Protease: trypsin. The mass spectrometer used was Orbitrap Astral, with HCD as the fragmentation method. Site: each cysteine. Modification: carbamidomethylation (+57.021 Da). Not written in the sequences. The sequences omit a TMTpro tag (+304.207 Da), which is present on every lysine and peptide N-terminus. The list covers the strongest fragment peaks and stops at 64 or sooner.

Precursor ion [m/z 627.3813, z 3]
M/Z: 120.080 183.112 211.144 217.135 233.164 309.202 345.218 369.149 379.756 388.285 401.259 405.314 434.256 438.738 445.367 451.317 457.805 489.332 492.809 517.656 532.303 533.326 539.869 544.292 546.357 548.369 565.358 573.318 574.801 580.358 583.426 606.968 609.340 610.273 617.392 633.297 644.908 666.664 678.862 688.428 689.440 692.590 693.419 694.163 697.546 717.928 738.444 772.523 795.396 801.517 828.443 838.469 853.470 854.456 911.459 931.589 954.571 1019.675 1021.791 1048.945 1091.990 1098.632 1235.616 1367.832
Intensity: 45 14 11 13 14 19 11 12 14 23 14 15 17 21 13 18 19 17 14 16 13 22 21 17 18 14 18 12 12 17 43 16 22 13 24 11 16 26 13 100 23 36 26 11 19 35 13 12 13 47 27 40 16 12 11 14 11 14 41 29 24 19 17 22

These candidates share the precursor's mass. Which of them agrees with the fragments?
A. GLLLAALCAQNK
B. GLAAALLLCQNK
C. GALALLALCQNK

Answer: B (GLAAALLLCQNK). Per candidate, the matched b and y ions number 4 for A, 7 for B and 5 for C.

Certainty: 99%
Annotation: b5 688.428 | b6 801.517 | y3 693.419 | b4 617.392 | y1 451.317 | b3 546.357 | y2 565.358